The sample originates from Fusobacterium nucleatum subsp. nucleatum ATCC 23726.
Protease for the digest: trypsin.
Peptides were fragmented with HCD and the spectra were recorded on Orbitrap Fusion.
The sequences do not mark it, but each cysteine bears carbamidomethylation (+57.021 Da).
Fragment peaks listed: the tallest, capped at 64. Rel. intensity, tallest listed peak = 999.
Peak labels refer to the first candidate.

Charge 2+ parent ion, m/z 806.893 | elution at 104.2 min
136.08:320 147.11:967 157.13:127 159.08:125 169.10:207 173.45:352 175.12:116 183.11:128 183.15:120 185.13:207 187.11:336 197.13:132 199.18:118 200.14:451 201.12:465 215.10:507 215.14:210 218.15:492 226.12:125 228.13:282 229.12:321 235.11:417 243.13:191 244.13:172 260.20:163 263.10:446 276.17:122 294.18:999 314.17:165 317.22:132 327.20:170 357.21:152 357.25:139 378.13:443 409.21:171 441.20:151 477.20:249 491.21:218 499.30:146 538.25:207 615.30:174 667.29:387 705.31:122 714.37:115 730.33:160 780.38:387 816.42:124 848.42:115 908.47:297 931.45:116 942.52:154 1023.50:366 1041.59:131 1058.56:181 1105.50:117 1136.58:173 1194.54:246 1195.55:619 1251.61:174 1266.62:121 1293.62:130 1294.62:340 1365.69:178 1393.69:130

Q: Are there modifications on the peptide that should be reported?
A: Yes, the peptide bears deamidation on N11.

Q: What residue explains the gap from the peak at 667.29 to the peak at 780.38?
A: The match is leucine or isoleucine (L/I): gap 113.09, residue mass 113.08.

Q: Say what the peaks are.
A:
147.11  y1
294.18  y2
409.21  y3
538.25  y4
667.29  y5
780.38  y6
908.47  y7
1023.50  y8
1136.58  y9
1251.61  y10
215.10  b2
477.20  b4
705.31  b6
276.17  y2-H2O
187.11  a2
357.21  int. LDK
378.13  int. DFD
491.21  int. DFDL

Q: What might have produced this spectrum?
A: VDFDLDKIEEN[+0.9840]FK
ID confidence: high

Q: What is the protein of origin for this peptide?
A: Large ribosomal subunit protein uL1 (rplA, Q8RHI3), residues 179 to 191.

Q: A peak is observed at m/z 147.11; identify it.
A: The identity of the m/z 147.11 peak is y1: the last residue (K), charge 1+.